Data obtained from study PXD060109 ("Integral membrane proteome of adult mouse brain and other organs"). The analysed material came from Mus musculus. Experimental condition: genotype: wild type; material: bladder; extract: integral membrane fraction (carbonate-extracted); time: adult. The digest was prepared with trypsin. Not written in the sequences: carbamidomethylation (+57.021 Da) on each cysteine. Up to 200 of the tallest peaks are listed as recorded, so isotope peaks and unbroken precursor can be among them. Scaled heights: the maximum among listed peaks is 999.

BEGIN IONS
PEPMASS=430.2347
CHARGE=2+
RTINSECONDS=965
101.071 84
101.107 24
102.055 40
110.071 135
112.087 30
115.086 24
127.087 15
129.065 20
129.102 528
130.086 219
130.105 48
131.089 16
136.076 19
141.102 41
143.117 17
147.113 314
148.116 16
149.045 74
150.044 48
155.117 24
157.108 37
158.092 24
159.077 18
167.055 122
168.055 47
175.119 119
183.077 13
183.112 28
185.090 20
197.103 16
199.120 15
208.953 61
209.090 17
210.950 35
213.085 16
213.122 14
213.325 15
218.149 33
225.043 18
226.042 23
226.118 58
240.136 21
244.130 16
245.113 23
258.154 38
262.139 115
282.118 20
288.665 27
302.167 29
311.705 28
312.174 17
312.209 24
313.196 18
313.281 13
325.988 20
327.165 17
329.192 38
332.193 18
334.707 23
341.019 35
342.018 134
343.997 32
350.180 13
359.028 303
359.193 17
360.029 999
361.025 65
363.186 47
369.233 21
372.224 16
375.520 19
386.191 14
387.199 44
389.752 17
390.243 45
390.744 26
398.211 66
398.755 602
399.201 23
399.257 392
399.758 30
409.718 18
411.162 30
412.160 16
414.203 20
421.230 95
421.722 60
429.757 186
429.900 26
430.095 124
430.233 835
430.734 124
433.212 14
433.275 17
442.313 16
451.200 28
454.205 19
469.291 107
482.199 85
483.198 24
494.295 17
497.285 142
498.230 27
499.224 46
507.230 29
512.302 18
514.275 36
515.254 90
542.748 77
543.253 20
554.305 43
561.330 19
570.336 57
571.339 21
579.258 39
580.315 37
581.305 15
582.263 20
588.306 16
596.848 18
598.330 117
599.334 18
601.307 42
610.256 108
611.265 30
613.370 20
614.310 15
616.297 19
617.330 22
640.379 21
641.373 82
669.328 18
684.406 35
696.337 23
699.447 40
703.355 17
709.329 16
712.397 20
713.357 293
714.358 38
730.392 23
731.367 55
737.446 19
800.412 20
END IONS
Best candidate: RGPSVTDK [very likely]
Formula: C35H62N12O13; Monoisotopic mass: 858.4559 Da; Mass error: -1.3 ppm; Share of listed intensity explained: 36%; Backbone bonds with an ion: 5 of 7; Protein: Peptidyl-prolyl cis-trans isomerase C (Ppic, P30412); Precursor neutral mass: 858.455 Da
Explained peaks: imm K at 101.107 | imm R-17 at 112.087 | y1-18 at 129.102 | y1-17 at 130.086 | y1-18 13C at 130.105 | y1-17 13C at 131.089 | y1 at 147.113 | y1 13C at 148.116 | b2-17 at 197.103 | b5-18^2 at 240.136 | y2-18 at 244.130 | y2-17 at 245.113 | y2 at 262.139 | y3 at 363.186 | b4 at 398.211 | parent-18^2 at 421.230 | parent-17^2 at 421.722 | parent^2 at 430.233 | parent^2 13C at 430.734 | a5 at 469.291 | b5 at 497.285 | a6 at 570.336 | a6 13C at 571.339 | b6-18 at 580.315 | b6-17 at 581.305 | b6 at 598.330 | b6 13C at 599.334 | b7-17 at 696.337 | y7 at 703.355 | b7 at 713.357 | b7 13C at 714.358